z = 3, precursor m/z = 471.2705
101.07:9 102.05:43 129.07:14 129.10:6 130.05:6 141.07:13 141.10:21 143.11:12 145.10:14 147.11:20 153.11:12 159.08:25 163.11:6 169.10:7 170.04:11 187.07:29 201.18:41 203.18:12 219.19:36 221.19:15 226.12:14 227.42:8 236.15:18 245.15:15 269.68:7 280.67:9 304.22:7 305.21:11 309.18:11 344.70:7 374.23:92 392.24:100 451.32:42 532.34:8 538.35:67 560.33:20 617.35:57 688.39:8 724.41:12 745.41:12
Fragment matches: [(102.05, "Imm-E"), (226.12, "int. PAG"), (269.68, "y2^2"), (305.21, "intact tag"), (392.24, "b1"), (451.32, "y1"), (532.34, "a3"), (538.35, "y2"), (560.33, "b3"), (617.35, "b4"), (688.39, "b5"), (724.41, "y4"), (745.41, "b6")]
Possible peptides:
1. (+304.21)-SPAGAGESK(+304.21) (prob. 0.99)
Chemical formula: C46[13C]14H102N16[15N]2O20
Theoretical neutral mass: 1410.7928 Da
Matched intensity: 46%
Protein match: Transthyretin (TTR, A0A452E2C8)
Location: 21-29
Neutral mass: 1410.790 Da
Specificity: one end was not made by the enzyme
Stretches of unproven order: P2-A3

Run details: Sample: Capra hircus. Recorded for this sample: strain: Anhui white goat; material: ovary; itraq mix: prepubertal and pubertal ovaries. The digesting enzyme was trypsin. Recorded on Q Exactive HF.